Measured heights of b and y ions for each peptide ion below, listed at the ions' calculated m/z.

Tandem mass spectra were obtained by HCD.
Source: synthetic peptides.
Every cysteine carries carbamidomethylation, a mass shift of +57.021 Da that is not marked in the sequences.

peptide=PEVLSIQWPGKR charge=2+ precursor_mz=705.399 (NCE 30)
```
> 175.119 (17.0) y1
> 227.103 (90.0) b2
> 326.171 (90.0) b3
> 360.235 (4.0) y3
> 439.255 (23.0) b4
> 457.288 (46.0) y4
> 486.275 (5.0) y8(2+)
> 526.287 (13.0) b5
> 542.817 (7.0) y9(2+)
> 592.351 (26.0) y10(2+)
> 639.371 (3.0) b6
> 643.367 (38.0) y5
> 656.872 (10.0) y11(2+)
> 767.430 (9.0) b7
> 771.426 (59.0) y6
> 884.510 (34.0) y7
> 953.509 (8.0) b8
> 971.542 (100.0) y8
> 1084.626 (73.0) y9
> 1183.695 (44.0) y10
> 1312.737 (9.0) y11
```

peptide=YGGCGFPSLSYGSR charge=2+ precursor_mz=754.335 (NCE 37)
```
> 175.119 (7.0) y1
> 221.092 (14.0) b2
> 262.151 (2.0) y2
> 278.114 (9.0) b3
> 319.172 (6.0) y3
> 433.722 (3.0) y8(2+)
> 438.144 (2.0) b4
> 482.236 (7.0) y4
> 495.166 (1.0) b5
> 569.268 (11.0) y5
> 682.352 (5.0) y6
> 769.384 (9.0) y7
> 866.437 (100.0) y8
> 1013.505 (7.0) y9
> 1070.526 (16.0) y10
> 1230.557 (2.0) y11
> 1287.579 (2.0) y12
> 1344.600 (3.0) y13
```

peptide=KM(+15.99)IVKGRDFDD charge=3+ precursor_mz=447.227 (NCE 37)
```
> 134.045 (100.0) y1
> 195.114 (28.6) b3(2+)
> 244.649 (2.4) b4(2+)
> 249.072 (23.8) y2
> 276.138 (19.1) b2
> 389.222 (19.1) b3
> 426.696 (16.7) y7(2+)
> 472.771 (11.9) b8(2+)
> 476.230 (19.1) y8(2+)
> 488.290 (7.1) b4
> 532.772 (4.8) y9(2+)
> 606.290 (2.4) y10(2+)
> 667.268 (4.8) y5
> 724.290 (81.0) y6
> 852.385 (38.1) y7
> 951.453 (21.4) y8
```

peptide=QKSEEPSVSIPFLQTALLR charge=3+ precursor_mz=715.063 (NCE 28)
```
> 175.119 (3.0) y1
> 288.203 (2.0) y2
> 393.685 (2.0) b7(2+)
> 401.287 (3.0) y3
> 443.219 (4.0) b8(2+)
> 472.324 (4.0) y4
> 486.735 (11.0) b9(2+)
> 529.821 (69.0) y9(2+)
> 543.277 (3.0) b10(2+)
> 573.372 (10.0) y5
> 586.364 (4.0) y10(2+)
> 602.278 (4.0) b5
> 701.430 (15.0) y6
> 786.363 (3.0) b7
> 814.515 (14.0) y7
> 885.431 (4.0) b8
> 961.583 (8.0) y8
> 972.463 (11.0) b9
> 1058.636 (100.0) y9
> 1085.547 (14.0) b10
> 1171.720 (1.0) y10
> 1258.752 (3.0) y11
```